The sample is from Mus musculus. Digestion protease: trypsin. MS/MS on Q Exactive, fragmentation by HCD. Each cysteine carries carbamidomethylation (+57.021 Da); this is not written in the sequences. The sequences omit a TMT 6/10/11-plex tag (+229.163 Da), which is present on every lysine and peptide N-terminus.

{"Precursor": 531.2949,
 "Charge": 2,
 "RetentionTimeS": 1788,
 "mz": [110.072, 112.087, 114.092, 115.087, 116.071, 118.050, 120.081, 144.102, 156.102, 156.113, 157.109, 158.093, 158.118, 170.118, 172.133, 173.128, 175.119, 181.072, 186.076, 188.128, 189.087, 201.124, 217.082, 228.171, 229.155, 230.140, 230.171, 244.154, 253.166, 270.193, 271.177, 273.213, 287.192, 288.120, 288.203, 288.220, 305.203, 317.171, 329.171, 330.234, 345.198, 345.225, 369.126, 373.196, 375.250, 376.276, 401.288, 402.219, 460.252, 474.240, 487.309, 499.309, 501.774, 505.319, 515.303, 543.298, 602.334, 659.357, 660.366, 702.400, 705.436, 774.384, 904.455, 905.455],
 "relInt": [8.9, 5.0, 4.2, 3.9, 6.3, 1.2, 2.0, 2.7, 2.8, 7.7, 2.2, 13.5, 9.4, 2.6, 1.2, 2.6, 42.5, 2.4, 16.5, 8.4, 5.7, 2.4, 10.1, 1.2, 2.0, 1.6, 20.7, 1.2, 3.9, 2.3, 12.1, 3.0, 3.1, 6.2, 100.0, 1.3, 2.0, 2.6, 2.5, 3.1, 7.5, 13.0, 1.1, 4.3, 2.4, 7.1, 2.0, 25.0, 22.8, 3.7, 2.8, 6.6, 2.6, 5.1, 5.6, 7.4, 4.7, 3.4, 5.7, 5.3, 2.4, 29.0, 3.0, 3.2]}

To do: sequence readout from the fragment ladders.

The precursor is at m/z 531.2949, its charge is 2+, and its neutral mass is 1060.575 Da.

y series, reading in from the C-terminus, initial value water plus a proton (19.018):
y1 175.119: +156.101 = R
y2 288.203: +113.084 = L/I
y4 460.252: +172.049 = a gap consistent with D + G
y6 660.366: +200.114 = a gap consistent with L/I + S, or T + V
Gap from the last y ion to MH+: 401.22 = a gap consistent with D + G, after taking off the terminal +229.16

The b-ion series, read from the N-terminus, with a start of 1.007 (one proton):
b1 287.192: +286.185 = G with the terminal +229.16
b2 402.219: +115.027 = D
b3 515.303: +113.084 = L/I
b4 602.334: +87.031 = S
b5 659.357: +57.023 = G
b6 774.384: +115.027 = D
Delta mass, final b ion to full peptide (MH+ minus water): 269.19 = a gap consistent with L/I + R

The spectrum is assigned to GDLSGDLR, calculated mass 1060.572 Da. The mass differences alone cannot distinguish L from I.

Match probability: 99%
Explained peaks: {"y_1": 175.119, "y_2": 288.203, "y_4": 460.252, "y_6": 660.366, "b_1": 287.192, "b_2": 402.219, "b_3": 515.303, "b_4": 602.334, "b_5": 659.357, "b_6": 774.384, "y_1-H2O": 157.109, "y_1-NH3": 158.093, "y_2-H2O": 270.193, "y_2-NH3": 271.177, "a_3": 487.309, "int. LS-CO": 173.128, "int. LS": 201.124, "imm(R-NH3)": 112.087, "tag ion": 230.171}